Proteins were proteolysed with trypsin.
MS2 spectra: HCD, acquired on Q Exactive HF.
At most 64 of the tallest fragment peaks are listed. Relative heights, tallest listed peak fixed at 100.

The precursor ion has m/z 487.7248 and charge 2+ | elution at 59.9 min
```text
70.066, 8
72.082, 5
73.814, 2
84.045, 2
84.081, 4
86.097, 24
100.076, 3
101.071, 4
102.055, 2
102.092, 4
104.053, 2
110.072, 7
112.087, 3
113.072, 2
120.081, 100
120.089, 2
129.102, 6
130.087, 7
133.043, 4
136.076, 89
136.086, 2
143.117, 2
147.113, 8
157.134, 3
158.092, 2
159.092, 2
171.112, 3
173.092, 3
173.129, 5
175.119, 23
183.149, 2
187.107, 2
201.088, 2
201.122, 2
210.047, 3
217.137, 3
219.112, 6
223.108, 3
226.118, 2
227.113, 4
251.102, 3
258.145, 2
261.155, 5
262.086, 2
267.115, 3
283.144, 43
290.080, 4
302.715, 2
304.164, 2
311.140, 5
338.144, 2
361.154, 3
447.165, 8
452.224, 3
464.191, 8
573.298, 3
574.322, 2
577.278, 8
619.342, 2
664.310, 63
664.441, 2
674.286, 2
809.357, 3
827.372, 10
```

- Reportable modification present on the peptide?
  Yes; carbamidomethylation on C5.

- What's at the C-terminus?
  The residue is arginine (R).

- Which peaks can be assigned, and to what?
  120.081 imm(F)
136.076 imm(Y)
664.310 y5
283.144 a2
86.097 imm(L/I)
175.119 y1
827.372 y6
464.191 y3
447.165 y3-NH3
577.278 y4
311.140 b2
173.129 int. SI-CO
133.043 imm(C(cam))
290.080 int. C[Carbamidomethyl]E
809.357 y6-H2O
223.108 int. YS-CO
112.087 imm(R-NH3)
251.102 int. YS
361.154 int. SIC[Carbamidomethyl]
158.092 y1-NH3
84.045 imm(E-H2O)
262.086 int. C[Carbamidomethyl]E-CO
102.055 imm(E)
304.164 y2
201.122 int. SI

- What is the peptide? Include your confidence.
  FYSIC[Carbamidomethyl]ER (99%)